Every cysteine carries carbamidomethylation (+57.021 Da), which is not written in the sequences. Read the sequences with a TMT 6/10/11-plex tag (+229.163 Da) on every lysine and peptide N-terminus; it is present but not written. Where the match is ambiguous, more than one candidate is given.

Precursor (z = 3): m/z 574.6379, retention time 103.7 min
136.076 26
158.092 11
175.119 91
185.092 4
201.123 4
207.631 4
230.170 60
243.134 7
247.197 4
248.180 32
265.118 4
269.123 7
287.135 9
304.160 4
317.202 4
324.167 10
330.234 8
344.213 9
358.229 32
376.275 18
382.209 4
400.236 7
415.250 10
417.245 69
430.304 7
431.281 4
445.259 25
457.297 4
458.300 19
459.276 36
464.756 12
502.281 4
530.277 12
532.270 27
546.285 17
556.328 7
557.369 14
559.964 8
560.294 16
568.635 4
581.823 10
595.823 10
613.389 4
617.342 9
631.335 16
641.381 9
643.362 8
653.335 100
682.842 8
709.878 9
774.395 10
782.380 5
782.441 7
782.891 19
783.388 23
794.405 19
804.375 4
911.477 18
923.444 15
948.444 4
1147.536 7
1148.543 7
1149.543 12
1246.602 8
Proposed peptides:
1. QTPSREYVDLER (high, 99%)
Modified residues: only the fixed ones
Chemical formula: C71[13C]4H121N20[15N]O25
Explained intensity: 68%
Cleavages seen: 11 of 11
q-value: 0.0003
Protein's organism: Homo sapiens
Stretches of unproven order: none
Marked peaks:
imm Y: 136.076
y1-NH3: 158.092
y1: 175.119
internal PS: 185.092
cleaved tag: 230.170
internal LE: 243.134
y2-NH3: 287.135
y2: 304.160
a1: 330.234
b1: 358.229
b5²⁺: 400.236
y3: 417.245
a2: 431.281
b2: 459.276
b6²⁺: 464.756
y4: 532.270
b7²⁺: 546.285
b3: 556.328
precursor-H2O³⁺: 568.635
b8²⁺: 595.823
y5: 631.335
b4: 643.362
b9²⁺: 653.335
y11²⁺: 682.842
b10²⁺: 709.878
b11²⁺: 774.395
b5-NH3: 782.441
y6: 794.405
b6-NH3: 911.477
y7: 923.444
y9-NH3: 1149.543
y10-NH3: 1246.602

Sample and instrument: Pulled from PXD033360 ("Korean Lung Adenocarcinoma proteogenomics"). Sample origin: Homo sapiens. For digestion, trypsin was used. The fragmentation method was HCD, and the measurements were made on Q Exactive.